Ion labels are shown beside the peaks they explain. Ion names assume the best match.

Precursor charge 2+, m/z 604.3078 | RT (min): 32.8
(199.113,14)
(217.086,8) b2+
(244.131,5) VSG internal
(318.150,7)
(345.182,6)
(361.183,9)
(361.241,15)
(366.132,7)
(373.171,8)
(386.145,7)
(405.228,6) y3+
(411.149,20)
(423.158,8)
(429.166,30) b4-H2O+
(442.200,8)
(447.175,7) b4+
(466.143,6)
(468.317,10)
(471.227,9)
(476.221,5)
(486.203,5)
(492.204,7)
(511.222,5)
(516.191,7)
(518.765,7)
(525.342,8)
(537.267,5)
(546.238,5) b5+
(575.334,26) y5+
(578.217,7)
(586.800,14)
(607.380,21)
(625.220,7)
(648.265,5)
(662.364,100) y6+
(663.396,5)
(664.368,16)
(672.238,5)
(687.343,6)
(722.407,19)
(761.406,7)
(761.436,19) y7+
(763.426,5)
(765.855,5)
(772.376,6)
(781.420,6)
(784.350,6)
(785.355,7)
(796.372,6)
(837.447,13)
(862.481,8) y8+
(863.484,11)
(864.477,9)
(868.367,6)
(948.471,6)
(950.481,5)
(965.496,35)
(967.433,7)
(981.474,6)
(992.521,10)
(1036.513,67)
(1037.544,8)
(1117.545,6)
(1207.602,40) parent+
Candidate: ESETVSGLMVR
Certainty: 99%
Mods: none
Monoisotopic mass: 1206.5914 Da
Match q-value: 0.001
Measured neutral mass: 1206.601 Da

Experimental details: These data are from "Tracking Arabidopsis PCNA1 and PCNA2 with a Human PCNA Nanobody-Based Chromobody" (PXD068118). Sampled organism(s): Arabidopsis thaliana. The study tests whether a human PCNA nanobody-based chromobody can track the two Arabidopsis PCNA isoforms, and whether AtPCNA1 and AtPCNA2 form a complex. Flower buds from plants expressing PCNA1-TagRFP and from wild-type Col-0 controls were cross-linked and immunoprecipitated with RFP-Trap beads, and the co-purified proteins were identified by mass spectrometry. Buds cross-linked with formaldehyde, nuclear extract sonicated, RFP-Trap magnetic agarose immunoprecipitation, Laemmli elution, methanol precipitation, DTT/iodoacetamide, trypsin digestion; nanoElute 2 with Aurora 25 cm C18 column, 70-min gradient, timsTOF Pro 2 DDA. Conditions of this sample: material: flower buds; genotype: pPCNA1-PCNA1-TagRFP expressing; treatment: pull-down with RFP-Trap; extract: formaldehyde cross-linked RFP-Trap immunoprecipitate. Digestion was done with trypsin. MS/MS acquired on timsTOF Pro 2.